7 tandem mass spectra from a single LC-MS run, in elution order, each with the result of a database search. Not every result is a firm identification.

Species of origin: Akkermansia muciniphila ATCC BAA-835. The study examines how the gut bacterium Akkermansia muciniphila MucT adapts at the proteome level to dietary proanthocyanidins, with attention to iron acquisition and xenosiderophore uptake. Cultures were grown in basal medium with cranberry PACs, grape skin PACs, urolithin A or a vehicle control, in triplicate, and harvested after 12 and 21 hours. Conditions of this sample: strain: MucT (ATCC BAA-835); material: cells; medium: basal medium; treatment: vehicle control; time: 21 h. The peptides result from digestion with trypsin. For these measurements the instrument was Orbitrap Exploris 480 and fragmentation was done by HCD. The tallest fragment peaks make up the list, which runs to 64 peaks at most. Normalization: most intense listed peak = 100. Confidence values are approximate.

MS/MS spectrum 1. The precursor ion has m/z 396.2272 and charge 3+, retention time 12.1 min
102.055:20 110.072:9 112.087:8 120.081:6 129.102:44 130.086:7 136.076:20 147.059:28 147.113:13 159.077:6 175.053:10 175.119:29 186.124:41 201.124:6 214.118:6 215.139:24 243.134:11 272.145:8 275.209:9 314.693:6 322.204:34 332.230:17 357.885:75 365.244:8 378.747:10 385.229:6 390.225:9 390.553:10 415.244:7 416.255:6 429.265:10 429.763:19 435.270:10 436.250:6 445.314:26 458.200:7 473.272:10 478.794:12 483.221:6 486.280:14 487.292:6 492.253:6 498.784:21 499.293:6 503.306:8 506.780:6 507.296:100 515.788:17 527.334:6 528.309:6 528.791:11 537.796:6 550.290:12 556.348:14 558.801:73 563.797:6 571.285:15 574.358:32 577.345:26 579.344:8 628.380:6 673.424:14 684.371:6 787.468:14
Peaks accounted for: y1 +R = 175.119; y4 +ATR = 503.306; y6++ +LL = 365.244; y7++ +E = 429.763; y9+++ +GR = 357.885; b4 = 458.200; b5 +L = 571.285; b6 +L = 684.371; b9++ +ATR = 506.780; y3-NH3 = 415.244; y4-NH3 = 486.280; y8-NH3++ = 499.293; precursor-H2O+++ = 390.225; precursor-NH3+++ = 390.553; E immonium = 102.055; R-NH3 immonium = 112.087
Proposed sequence: DGRELLATRR
Estimated confidence: 0.90
Error: +1.6 ppm
From protein: DNA topoisomerase (Amuc_0898, B2UQJ6)
Protein positions: 552-561
Taxon: Akkermansia muciniphila

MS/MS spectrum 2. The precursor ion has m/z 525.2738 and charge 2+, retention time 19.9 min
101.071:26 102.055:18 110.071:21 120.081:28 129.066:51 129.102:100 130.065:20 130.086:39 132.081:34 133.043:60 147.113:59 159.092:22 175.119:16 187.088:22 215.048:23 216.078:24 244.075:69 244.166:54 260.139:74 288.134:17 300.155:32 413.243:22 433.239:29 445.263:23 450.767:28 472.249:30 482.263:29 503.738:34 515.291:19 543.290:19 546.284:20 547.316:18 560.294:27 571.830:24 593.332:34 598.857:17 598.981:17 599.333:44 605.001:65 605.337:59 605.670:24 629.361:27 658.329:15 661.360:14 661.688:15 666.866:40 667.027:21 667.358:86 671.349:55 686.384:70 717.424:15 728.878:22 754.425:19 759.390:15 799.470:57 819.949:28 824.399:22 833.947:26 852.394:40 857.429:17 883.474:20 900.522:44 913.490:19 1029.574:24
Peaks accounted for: y1 +R = 175.119; y5 = 547.316; y7 +AV = 717.424; y6-NH3 = 629.361; b9-H2O = 857.429
Proposed sequence: NSMAVTALSR
Estimated confidence: 0.90
Error: -0.5 ppm
From protein: Peptidase M16 domain protein (Amuc_0576, B2UPD6)
Protein positions: 1232-1241
Taxon: Akkermansia muciniphila

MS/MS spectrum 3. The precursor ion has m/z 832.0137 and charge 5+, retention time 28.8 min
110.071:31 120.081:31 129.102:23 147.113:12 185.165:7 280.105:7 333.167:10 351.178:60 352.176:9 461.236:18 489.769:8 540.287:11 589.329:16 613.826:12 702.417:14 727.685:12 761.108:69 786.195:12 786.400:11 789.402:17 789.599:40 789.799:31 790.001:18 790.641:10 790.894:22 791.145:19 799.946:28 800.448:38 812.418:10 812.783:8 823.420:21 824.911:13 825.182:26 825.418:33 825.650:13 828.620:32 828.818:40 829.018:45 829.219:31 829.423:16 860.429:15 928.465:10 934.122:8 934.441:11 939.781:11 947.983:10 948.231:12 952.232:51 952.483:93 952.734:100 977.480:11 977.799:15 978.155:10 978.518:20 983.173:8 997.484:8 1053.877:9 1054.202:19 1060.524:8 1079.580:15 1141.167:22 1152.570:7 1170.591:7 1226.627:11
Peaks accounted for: y1 +K = 147.113; y5 = 461.236; y6 +K = 589.329; y7 +I = 702.417; y9 +FE = 978.518; y9++ = 489.769; y10 +T = 1079.580; y10++ = 540.287; y11 +F = 1226.627; y11++ = 613.826; y26+++ = 983.173; y28+++ +PD = 1053.877; b3 +VNH = 351.178; b8 = 860.429; b9 +H = 997.484; b9+++ = 333.167; b25+++ = 939.781; b26+++ +I = 977.480; y1-H2O = 129.102; y16-NH3++ = 790.894; precursor-NH3^5 = 828.620; H immonium = 110.071; F immonium = 120.081; precursor-NH3^5 isotope = 828.818; precursor-NH3^5 2nd isotope = 829.018; precursor-NH3^5 3rd isotope = 829.219; y28+++ isotope = 1054.202
Proposed sequence: VNHPSLPDHPDHDLYKRYYPNGGGSIFTFEIKGGAEK
Estimated confidence: 0.90
Error: +2.0 ppm
From protein: O-acetylhomoserine/O-acetylserine sulfhydrylase (Amuc_2013, B2UP52)
Protein positions: 318-354
Taxon: Akkermansia muciniphila

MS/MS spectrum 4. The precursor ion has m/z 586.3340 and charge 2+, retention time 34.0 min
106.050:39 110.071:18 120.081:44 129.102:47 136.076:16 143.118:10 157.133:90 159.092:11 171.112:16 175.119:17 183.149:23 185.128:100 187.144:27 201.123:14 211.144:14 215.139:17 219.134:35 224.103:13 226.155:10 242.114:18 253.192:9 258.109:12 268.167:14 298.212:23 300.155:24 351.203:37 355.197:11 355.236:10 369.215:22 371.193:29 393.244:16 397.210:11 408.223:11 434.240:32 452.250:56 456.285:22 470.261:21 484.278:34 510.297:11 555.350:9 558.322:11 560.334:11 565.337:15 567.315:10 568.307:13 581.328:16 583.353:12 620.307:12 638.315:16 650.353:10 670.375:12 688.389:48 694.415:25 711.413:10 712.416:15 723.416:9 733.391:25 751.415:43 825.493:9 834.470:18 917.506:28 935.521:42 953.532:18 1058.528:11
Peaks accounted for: y1 +S = 106.050; y2 +I = 219.134; y7 = 688.389; b2 +AL = 185.128; b3 +L = 298.212; b4 +G = 355.236; b5 +E = 484.278; b6 +P = 581.328; b7 +I = 694.415; b10 +GTT = 953.532; y2-H2O = 201.123; y7-H2O = 670.375; b9-H2O = 834.470; b10-H2O = 935.521; a2 = 157.133; a5 = 456.285; int PIG = 268.167; int LGE = 300.155; int PIGT = 369.215; int LGEP = 397.210; int PIGTT = 470.261
Proposed sequence: ALLGEPIGTTIS
Estimated confidence: 0.99
Error: +3.3 ppm
From protein: Uridylate kinase (pyrH, B2UKM0)
Protein positions: 230-241
Taxon: Akkermansia muciniphila

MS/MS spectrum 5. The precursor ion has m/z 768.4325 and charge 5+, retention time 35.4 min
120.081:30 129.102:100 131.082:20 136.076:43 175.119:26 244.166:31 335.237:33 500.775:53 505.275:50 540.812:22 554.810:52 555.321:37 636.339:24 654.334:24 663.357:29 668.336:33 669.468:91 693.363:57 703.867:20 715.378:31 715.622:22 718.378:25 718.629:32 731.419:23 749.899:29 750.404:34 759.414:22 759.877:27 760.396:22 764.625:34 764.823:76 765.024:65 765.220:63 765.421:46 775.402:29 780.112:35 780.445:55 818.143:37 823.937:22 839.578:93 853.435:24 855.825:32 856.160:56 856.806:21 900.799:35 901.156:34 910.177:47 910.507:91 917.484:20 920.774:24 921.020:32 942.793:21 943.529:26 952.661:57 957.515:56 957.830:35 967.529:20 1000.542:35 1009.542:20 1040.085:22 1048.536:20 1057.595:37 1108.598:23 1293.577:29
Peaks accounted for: y6 = 669.468; y6++ = 335.237; y8 +GL = 839.578; y9 +L = 952.661; y27+++ = 1057.595; b7 = 668.336; b22+++ = 853.435; b26+++ = 1000.542; y1-H2O = 129.102; a2 = 131.082; precursor-H2O^5 = 764.823; precursor-NH3^5 = 765.024; F immonium = 120.081; Y immonium = 136.076; precursor-NH3^5 isotope = 765.220; precursor-NH3^5 2nd isotope = 765.421
Proposed sequence: ASGTTHLPLTEEKIQYRMEKPFTQVLGLPALLKK
Estimated confidence: 0.60
Alternative assignments: anything else 0.40

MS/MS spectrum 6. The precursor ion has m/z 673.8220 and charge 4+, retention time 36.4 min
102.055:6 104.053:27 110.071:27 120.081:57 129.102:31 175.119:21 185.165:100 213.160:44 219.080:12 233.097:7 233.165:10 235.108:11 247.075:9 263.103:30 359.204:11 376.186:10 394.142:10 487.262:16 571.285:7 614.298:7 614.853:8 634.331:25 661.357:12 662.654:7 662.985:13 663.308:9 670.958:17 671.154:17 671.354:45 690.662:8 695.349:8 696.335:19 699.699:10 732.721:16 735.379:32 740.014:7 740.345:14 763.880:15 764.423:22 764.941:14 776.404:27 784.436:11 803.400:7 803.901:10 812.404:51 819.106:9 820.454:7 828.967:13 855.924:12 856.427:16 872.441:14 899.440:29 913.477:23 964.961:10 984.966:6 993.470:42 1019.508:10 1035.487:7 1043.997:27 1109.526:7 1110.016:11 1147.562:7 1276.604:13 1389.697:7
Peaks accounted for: y1 +R = 175.119; y3 +PS = 359.204; y5 +GA = 487.262; y6 +F = 634.331; y7 +T = 735.379; y8 +H = 872.441; y9 +F = 1019.508; y10 +Q = 1147.562; y11 +E = 1276.604; y12 +L = 1389.697; y12++ = 695.349; y13++ +H = 763.880; y14++ +P = 812.404; y15++ +S = 855.924; y16++ +S = 899.440; y17++ +M = 964.961; y18++ +G = 993.470; y18+++ = 662.654; y19++ +T = 1043.997; y19+++ = 696.335; y20++ +M = 1109.526; y20+++ = 740.014; b2 +VL = 213.160; y14-H2O++ = 803.400; y14-NH3++ = 803.901; y18-NH3++ = 984.966; y19-NH3++ = 1035.487; a2 = 185.165; int MS = 219.080; int MT = 233.097; int FD-CO = 235.108; int DM = 247.075; int FD = 263.103; int LFD = 376.186; int FDM = 394.142; E immonium = 102.055; M immonium = 104.053; H immonium = 110.071; F immonium = 120.081; y18+++ isotope = 662.985; y20+++ isotope = 740.345; y15++ isotope = 856.427
Proposed sequence: VLFDMTGMSSPHLEQFHTFGAPSR
Estimated confidence: 0.99
Error: +0.6 ppm
From protein: NUDIX hydrolase (Amuc_0278, B2UMR4)
Protein positions: 63-86
Taxon: Akkermansia muciniphila

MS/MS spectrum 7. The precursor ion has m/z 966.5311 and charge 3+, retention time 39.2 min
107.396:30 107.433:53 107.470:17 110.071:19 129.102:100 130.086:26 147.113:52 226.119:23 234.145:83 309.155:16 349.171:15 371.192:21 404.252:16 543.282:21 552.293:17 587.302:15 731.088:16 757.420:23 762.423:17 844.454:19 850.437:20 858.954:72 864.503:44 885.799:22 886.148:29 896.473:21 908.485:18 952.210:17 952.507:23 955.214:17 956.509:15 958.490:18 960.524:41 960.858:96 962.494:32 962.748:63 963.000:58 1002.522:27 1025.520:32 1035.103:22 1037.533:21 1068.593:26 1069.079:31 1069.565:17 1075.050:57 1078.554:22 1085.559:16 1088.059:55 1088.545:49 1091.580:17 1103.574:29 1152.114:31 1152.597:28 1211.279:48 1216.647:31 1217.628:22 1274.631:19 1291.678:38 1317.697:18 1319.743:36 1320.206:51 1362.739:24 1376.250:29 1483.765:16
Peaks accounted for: y1 +K = 147.113; y4 +SGL = 404.252; y8 = 762.423; y16++ = 864.503; y19++ +LLD = 1035.103; b3 +LEQ = 371.192; b18++ = 1068.593; b25++ = 1376.250; y1-H2O = 129.102; y1-NH3 = 130.086; b10-H2O = 1152.597; precursor-H2O+++ = 960.524; precursor-NH3+++ = 960.858
Proposed sequence: LEQLTEDLLDRTRKPVLDCIAASGLK
Estimated confidence: 0.60
Alternative assignments: anything else 0.40
Likely co-fragmented peptide: SLRAETVSSATLTNMKTEEVPQTVNVITRDLMDSK (4+, m/z 967.00): y2 = 234.145; y3 = 349.171; b7 = 757.420; b8 = 844.454; b10 = 1002.522; y9 = 1078.554; b11 = 1103.574; y11 = 1291.678